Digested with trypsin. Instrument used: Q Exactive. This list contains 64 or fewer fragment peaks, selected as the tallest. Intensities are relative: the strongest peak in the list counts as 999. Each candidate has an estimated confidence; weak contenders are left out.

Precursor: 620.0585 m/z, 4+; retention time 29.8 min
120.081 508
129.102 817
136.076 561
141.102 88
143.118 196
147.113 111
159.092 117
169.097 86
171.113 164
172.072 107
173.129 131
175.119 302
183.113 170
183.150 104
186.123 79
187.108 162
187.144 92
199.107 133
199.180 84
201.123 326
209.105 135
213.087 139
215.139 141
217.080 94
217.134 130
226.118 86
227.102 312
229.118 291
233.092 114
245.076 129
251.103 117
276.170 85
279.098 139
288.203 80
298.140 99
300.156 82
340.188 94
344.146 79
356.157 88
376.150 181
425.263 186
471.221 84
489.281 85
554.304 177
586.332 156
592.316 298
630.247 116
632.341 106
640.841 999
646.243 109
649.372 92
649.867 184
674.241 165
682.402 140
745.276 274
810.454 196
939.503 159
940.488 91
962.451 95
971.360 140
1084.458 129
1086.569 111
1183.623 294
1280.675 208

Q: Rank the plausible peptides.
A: IDEEYHAPEIPPFEQKEHLR (99%)

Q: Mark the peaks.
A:
- 175.119: y1
- 288.203: y2
- 425.263: y3
- 554.304: y4
- 682.402: y5
- 810.454: y6
- 939.503: y7
- 1086.569: y8
- 1183.623: y9
- 592.316: y9(2+)
- 1280.675: y10
- 640.841: y10(2+)
- 229.118: b2
- 1084.458: b9
- 962.451: b16(2+)
- 201.123: a2
- 141.102: int AP-28
- 169.097: int AP
- 199.107: int PE-28
- 209.105: int HA
- 217.080: int DE-28
- 227.102: int PE
- 245.076: int DE
- 298.140: int APE
- 340.188: int PEI
- 471.221: int PPFE
- 120.081: imm(F)
- 136.076: imm(Y)

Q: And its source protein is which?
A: Eukaryotic translation initiation factor 3 subunit B (PRT1, A0A177D327, Alternaria alternata), residues 136 to 155.

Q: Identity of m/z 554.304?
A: The signal at m/z 554.304 corresponds to y4, namely the last 4 residues (EHLR), charge 1+.

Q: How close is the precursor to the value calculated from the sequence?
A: Theoretical m/z 620.0578; mass error +1.1 ppm.